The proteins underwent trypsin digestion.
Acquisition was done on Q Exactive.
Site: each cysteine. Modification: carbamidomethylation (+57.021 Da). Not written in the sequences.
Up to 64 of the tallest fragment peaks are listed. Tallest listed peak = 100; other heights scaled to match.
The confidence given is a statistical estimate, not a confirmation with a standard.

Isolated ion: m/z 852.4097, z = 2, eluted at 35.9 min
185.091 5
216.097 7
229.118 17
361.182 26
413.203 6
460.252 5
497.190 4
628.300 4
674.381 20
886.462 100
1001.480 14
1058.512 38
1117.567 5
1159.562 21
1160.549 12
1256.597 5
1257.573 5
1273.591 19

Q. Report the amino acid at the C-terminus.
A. It is arginine (R).

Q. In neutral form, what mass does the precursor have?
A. The expression (m/z − 1.00728) × 2 evaluates to 1702.805 Da.

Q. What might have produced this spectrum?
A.
1. IDTTNTGDPDTLVGER	0.99

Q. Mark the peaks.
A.
216.097 → int. TN
229.118 → b2
361.182 → y3
413.203 → b4-H2O
460.252 → y4
628.300 → b6-H2O
674.381 → y6
886.462 → y8
1001.480 → y9
1058.512 → y10
1159.562 → y11
1273.591 → y12